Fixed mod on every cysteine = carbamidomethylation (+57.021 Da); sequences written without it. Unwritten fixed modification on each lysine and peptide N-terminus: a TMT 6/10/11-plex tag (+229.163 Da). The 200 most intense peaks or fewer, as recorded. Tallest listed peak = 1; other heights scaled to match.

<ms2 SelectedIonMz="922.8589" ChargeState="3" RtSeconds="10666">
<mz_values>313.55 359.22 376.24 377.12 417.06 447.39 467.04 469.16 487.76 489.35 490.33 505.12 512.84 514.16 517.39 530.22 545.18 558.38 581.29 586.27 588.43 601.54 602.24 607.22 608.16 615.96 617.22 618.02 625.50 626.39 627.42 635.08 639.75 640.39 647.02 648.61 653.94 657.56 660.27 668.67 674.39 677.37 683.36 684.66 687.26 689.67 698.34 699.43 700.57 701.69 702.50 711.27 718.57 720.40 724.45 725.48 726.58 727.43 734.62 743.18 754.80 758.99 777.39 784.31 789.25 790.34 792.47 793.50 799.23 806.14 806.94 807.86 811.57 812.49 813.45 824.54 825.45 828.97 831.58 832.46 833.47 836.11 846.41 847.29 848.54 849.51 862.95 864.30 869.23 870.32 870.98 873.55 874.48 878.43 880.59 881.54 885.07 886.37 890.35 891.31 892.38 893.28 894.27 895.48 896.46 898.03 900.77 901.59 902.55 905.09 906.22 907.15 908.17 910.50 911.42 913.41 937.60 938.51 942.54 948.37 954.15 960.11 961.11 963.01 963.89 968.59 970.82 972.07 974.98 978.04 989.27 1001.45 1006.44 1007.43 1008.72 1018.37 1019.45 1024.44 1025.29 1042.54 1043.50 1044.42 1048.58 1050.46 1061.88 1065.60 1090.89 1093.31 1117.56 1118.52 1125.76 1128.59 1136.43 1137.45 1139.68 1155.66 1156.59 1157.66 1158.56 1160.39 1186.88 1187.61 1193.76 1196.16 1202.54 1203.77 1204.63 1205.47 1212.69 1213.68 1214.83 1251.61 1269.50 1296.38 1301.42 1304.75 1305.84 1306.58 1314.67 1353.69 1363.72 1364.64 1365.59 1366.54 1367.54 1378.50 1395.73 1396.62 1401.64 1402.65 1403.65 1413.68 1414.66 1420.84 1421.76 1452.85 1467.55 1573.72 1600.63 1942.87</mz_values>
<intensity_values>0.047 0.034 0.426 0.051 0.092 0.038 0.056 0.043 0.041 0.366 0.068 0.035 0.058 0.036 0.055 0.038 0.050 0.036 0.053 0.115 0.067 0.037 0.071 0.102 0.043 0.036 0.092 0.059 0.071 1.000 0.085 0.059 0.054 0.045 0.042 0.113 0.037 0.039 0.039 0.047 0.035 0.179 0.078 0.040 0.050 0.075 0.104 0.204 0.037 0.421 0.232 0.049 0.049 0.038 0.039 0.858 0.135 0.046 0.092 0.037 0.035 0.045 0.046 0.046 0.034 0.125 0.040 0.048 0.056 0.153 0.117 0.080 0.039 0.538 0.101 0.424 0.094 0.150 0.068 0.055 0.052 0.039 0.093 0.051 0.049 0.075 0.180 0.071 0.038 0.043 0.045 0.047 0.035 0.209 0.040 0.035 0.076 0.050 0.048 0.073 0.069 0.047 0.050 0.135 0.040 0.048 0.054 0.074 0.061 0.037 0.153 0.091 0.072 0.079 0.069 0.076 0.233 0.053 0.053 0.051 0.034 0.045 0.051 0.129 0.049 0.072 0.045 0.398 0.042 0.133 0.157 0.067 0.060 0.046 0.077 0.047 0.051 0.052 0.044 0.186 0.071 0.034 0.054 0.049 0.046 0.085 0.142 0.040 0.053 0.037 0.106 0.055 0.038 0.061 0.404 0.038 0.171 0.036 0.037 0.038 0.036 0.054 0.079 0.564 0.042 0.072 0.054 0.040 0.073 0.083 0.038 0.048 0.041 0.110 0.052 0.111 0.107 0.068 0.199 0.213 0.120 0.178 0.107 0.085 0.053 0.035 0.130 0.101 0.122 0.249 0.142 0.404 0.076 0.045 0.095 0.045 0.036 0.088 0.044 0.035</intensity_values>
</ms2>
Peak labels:
y1-NH3: 359.22
y1: 376.24
y1 isotope: 377.12
y2: 489.35
y2 isotope: 490.33
b3: 586.27
y3: 626.39
y3 isotope: 627.42
y9^2+: 677.37
b11-H2O^2+: 698.34
b4: 699.43
b4 isotope: 700.57
y4: 725.48
y4 isotope: 726.58
y11^2+: 777.39
y12^2+: 806.14
b5: 812.49
b5 isotope: 813.45
y5: 824.54
y5 isotope: 825.45
y13^2+: 862.95
b6-H2O: 895.48
y6: 937.60
y6 isotope: 938.51
b15-H2O^2+: 963.01
b15^2+: 972.07
y15^2+: 978.04
b7: 1042.54
b7 isotope: 1043.50
y7: 1065.60
y17^2+: 1090.89
b18^2+: 1139.68
b8: 1156.59
b8 isotope: 1157.66
y8: 1193.76
b19^2+: 1196.16
b9: 1213.68
b9 isotope: 1214.83
b10: 1314.67
y9: 1353.69
b11-H2O: 1395.73
b11-H2O isotope: 1396.62
b11: 1413.68
b11 isotope: 1414.66
y10: 1452.85
b12: 1573.72
Peptide candidates:
- LNELITENGTVCQQLVVHIK: near certain
Modified residues: only the fixed ones | Molecular formula: C116[13C]8H210N30[15N]2O36S | Monoisotopic mass: 2765.5515 Da | From protein: Ras GTPase-activating protein 2 (RASA2, Q15283) | Position in protein: 159-178 | Organism: Homo sapiens

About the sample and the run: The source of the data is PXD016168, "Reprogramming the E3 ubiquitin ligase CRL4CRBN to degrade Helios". Sample origin: Homo sapiens. Sample conditions: run type: fraction series; strain: Jurkat; material: cells; health: T-cell acute lymphoblastic leukemia cell line; time: 4 hours; tmt channels: vehicle (DMSO) x3, ALV1 1 µM, ALV2 1 µM; fraction: 4. The protease here was trypsin. The instrument was Orbitrap Fusion Lumos, and the fragmentation method was CID. Fragment masses are of low resolution, good to about 0.5 m/z.